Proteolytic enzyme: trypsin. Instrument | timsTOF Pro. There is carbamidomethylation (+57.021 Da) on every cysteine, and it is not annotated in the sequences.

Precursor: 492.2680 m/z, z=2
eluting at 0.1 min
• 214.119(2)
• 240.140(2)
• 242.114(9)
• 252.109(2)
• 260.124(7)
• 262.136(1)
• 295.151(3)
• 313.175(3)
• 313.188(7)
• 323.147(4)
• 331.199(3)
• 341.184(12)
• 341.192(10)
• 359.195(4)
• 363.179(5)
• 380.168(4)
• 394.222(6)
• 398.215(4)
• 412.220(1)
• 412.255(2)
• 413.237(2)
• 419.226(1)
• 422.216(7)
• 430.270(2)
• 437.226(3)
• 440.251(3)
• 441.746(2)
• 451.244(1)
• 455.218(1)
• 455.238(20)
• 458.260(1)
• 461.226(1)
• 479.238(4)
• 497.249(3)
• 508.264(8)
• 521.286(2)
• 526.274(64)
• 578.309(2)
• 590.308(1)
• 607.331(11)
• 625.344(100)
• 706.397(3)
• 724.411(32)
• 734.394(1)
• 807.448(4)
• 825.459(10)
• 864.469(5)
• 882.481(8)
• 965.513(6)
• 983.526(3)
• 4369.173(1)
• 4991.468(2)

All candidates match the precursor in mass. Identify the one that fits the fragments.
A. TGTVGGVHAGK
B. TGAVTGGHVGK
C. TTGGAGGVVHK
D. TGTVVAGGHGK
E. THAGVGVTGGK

D, sequence TGTVVAGGHGK.

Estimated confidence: 0.99
Assigned peaks:
* 242.114 = b3-H2O
* 252.109 = internal GGH
* 260.124 = b3
* 313.175 = y7^2
* 323.147 = internal AGGH
* 331.199 = a4
* 341.184 = b4-H2O
* 341.192 = y3
* 359.195 = b4
* 398.215 = y4
* 413.237 = y9^2
* 430.270 = a5
* 440.251 = b5-H2O
* 441.746 = y10^2
* 455.238 = y5
* 458.260 = b5
* 526.274 = y6
* 625.344 = y7
* 724.411 = y8
* 807.448 = y9-H2O
* 825.459 = y9
* 864.469 = y10-H2O
* 882.481 = y10
* 983.526 = p